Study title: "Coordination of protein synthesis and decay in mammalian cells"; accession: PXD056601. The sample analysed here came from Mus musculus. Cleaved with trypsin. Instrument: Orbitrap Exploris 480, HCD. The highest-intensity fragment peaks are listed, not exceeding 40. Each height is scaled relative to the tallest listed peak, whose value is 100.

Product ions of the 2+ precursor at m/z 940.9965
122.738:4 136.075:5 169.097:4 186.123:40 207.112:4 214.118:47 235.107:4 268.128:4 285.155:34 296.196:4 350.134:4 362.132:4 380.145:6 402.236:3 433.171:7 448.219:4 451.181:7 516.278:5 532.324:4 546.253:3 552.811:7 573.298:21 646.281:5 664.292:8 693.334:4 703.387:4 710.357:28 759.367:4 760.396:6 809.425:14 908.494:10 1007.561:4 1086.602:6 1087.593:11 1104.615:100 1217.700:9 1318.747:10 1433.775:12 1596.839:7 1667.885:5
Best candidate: NVAYDTLPVVVHGNGPTK
Assignment confidence: high
Lower-ranked matches: n/a
PTMs: none; Formula: C84H133N23O26; Calculated mass: 1879.9792 Da; Error: -0.4 ppm; Bond coverage: 13 of 17; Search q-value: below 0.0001; Protein's organism: Mus musculus
Peaks accounted for: 1104.615 y11 | 214.118 b2 | 186.123 a2 | 285.155 b3 | 710.357 y7 | 573.298 y6 | 809.425 y8 | 1433.775 y14 | 1087.593 y11-NH3 | 1318.747 y13 | 908.494 y9 | 1217.700 y12 | 664.292 b6 | 1596.839 y15 | 451.181 internal-AYDT | 552.811 y11^2+ | 380.145 internal-YDT | 1086.602 y11-H2O | 646.281 b6-H2O | 136.075 Imm-Y | 516.278 y5 | 1667.885 y16 | 448.219 b4 | 350.134 internal-AYD | 362.132 internal-YDT-H2O | 693.334 y7-NH3 | 235.107 internal-AY | 532.324 internal-PVVVH | 296.196 internal-PVV | 1007.561 y10 | 268.128 b3-NH3 | 759.367 b7-H2O | 207.112 internal-AY-CO | 402.236 y4